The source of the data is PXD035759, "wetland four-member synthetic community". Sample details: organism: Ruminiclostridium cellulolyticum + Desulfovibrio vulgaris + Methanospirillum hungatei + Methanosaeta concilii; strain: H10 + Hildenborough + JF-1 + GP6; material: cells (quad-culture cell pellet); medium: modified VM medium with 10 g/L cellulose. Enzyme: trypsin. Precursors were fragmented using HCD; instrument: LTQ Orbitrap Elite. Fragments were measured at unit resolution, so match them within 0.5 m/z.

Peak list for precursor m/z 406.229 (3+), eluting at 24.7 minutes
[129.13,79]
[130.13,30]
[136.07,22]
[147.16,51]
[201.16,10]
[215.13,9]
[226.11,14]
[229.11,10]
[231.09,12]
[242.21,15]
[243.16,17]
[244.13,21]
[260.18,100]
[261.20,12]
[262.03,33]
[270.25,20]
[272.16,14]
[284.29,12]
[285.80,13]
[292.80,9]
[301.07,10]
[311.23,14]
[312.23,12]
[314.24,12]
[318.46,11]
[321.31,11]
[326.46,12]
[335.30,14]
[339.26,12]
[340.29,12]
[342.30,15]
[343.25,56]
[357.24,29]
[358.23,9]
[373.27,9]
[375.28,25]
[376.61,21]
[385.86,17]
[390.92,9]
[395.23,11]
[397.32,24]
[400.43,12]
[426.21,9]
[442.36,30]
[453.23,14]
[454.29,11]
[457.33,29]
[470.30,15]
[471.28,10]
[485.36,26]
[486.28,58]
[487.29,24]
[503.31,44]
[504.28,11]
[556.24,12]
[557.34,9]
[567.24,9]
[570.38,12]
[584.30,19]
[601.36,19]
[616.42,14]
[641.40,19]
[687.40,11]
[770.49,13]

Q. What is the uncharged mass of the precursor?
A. Neutral mass = 3 × (m/z − 1.00728) = 1215.665 Da.

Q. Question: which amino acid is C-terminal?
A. K = lysine.

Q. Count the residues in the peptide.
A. The peptide has 10 residues.

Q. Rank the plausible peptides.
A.
- MKINNLQDLK (99%)

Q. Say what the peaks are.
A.
| m/z | ion |
|---|---|
| 147.16 | y1 |
| 375.28 | y3 |
| 503.31 | y4 |
| 616.42 | y5 |
| 373.27 | b3 |
| 244.13 | b4(2+) |
| 601.36 | b5 |
| 129.13 | y1-H2O |
| 486.28 | y4-NH3 |
| 242.21 | b2-H2O or y2-H2O |
| 243.16 | b2-NH3 or y2-NH3 |
| 260.18 | y2 or b2 |
| 504.28 | y4 iso1 |

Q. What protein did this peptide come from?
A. Respiratory-chain NADH dehydrogenase domain 51 kDa subunit (Ccel_2304, B8I4Y7, Ruminiclostridium cellulolyticum), residues 1 to 10.

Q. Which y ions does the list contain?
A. y1, y3, y4 and y5.

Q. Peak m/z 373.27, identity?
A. The ion b3 accounts for m/z 373.27: the first 3 residues (MKI), charge 1+.

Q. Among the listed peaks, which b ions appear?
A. b3, b4 and b5.